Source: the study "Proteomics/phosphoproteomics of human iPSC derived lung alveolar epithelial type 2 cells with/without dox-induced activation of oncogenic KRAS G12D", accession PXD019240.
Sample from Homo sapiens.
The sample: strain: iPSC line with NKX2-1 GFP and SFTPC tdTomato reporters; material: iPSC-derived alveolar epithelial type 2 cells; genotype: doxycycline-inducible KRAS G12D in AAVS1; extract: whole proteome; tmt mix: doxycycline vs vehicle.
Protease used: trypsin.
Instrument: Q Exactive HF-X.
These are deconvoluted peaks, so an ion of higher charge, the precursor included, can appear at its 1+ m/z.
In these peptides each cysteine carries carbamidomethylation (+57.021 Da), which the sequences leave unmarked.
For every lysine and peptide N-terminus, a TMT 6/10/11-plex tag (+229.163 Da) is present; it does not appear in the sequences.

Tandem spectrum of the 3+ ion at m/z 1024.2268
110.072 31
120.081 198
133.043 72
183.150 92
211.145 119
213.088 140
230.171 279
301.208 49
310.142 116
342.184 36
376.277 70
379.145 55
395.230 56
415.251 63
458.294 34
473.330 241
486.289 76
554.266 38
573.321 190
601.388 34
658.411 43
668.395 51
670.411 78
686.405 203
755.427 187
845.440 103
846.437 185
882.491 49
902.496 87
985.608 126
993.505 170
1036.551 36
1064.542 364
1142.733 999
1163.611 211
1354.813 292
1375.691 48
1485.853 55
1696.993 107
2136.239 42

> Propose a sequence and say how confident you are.
ANASICFAVPDPLMPDPSKQPK
Estimated probability: 0.99

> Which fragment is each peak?
y1 at 376.277, y2 at 473.330, y3 at 601.388, y6 at 1142.733, y8 at 1354.813, y9 at 1485.853, b1 at 301.208, b2 at 415.251, b3 at 486.289, b4 at 573.321, b5 at 686.405, b6 at 846.437, b7 at 993.505, b8 at 1064.542, b9 at 1163.611, b11 at 1375.691, b5-H2O at 668.395, a3 at 458.294, a5 at 658.411, a8 at 1036.551, PL-CO internal at 183.150, PL internal at 211.145, PD internal at 213.088, PDP internal at 310.142, PLM internal at 342.184, CFA internal at 379.145, PDPLM internal at 554.266, PSKQ internal at 670.411, PDPSKQ internal at 882.491, immonium F at 120.081, immonium C(cam) at 133.043, tag ion at 230.171

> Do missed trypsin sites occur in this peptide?
Missed sites: 1, after K19.

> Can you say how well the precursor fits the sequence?
From the calculated m/z, 1024.2273, an error of -0.5 ppm follows.